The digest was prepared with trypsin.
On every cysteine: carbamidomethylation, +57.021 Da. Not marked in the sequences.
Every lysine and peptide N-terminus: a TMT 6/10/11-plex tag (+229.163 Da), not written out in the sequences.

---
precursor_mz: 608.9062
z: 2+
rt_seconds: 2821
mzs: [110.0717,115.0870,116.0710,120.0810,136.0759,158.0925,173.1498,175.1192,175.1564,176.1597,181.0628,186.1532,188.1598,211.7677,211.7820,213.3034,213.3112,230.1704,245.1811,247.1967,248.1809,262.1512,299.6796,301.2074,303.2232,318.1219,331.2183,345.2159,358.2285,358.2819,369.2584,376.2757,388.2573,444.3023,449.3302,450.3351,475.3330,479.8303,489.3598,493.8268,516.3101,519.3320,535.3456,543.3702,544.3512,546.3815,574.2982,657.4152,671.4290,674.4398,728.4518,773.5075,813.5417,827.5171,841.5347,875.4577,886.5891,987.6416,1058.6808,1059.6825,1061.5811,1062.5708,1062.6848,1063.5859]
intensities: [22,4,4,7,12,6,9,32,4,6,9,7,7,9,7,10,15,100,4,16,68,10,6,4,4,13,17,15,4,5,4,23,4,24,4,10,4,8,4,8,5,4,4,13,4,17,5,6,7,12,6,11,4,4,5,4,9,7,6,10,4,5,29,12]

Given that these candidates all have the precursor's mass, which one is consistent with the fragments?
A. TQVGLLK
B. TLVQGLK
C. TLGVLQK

B (TLVQGLK). Matched b and y fragment ions: 6 for A, 12 for B and 6 for C.

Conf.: 99%
Assignments: 230.17 -> cleaved tag, 303.22 -> a1, 331.22 -> b1, 376.28 -> y1, 444.30 -> b2, 489.36 -> y2, 543.37 -> b3, 546.38 -> y3, 657.42 -> y4-NH3, 671.43 -> b4, 674.44 -> y4, 728.45 -> b5, 773.51 -> y5, 813.54 -> a6, 841.53 -> b6, 886.59 -> y6